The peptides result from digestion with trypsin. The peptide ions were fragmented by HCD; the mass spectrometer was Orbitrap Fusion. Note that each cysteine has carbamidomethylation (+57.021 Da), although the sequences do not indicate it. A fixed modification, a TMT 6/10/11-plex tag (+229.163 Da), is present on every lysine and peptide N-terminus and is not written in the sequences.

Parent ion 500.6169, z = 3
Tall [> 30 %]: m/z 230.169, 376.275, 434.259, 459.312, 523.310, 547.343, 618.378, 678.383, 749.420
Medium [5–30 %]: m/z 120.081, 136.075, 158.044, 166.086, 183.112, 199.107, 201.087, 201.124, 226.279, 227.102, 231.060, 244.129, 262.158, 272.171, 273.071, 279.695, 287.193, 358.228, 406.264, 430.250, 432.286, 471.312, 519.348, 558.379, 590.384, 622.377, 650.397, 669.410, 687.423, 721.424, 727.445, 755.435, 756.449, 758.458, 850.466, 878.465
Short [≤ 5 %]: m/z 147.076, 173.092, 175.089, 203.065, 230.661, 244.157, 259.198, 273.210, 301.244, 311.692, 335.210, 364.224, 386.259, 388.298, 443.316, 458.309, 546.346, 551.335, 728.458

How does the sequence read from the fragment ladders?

The neutral mass of the precursor (m/z 500.6169, 3+) is 1498.829 Da.

y ladder, starting at 19.018 for water plus a proton, read from the C-terminus:
y1 376.275: +357.257 = K(+229.16)
y2 523.310: +147.035 = M(+15.99)
y3 622.377: +99.067 = V
What remains between the final y ion and the whole peptide (MH+)? 877.46 = a gap, left open

b-ion series, N-terminus onward, starting at 1.007 (a proton):
b1 287.193: +286.186 = G with the terminal +229.16
b2 434.259: +147.066 = F
b3 547.343: +113.084 = L/I
b4 678.383: +131.040 = M
b5 749.420: +71.037 = A
b6 878.465: +129.045 = E
Last b ion to whole peptide (MH+, less water): 603.36 = a gap, left open

The peptide in the match is GFIMAEVM(+15.99)K, at 1498.829 Da by calculation. The mass differences alone cannot distinguish L from I.

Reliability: 0.99
Peak assignments: imm F at 120.081, AE-CO internal at 173.092, AE internal at 201.087, intact tag at 230.169, a1 at 259.198, y2++ at 262.158, y3-CH4SO++ at 279.695, b1 at 287.193, y3++ at 311.692, y1 at 376.275, a2 at 406.264, b2 at 434.259, y2-CH4SO at 459.312, a3 at 519.348, y2 at 523.310, b3 at 547.343, y3-CH4SO at 558.379, y3 at 622.377, b4 at 678.383, y4-CH4SO at 687.423, a5 at 721.424, b5 at 749.420, y5-CH4SO at 758.458, a6 at 850.466, b6 at 878.465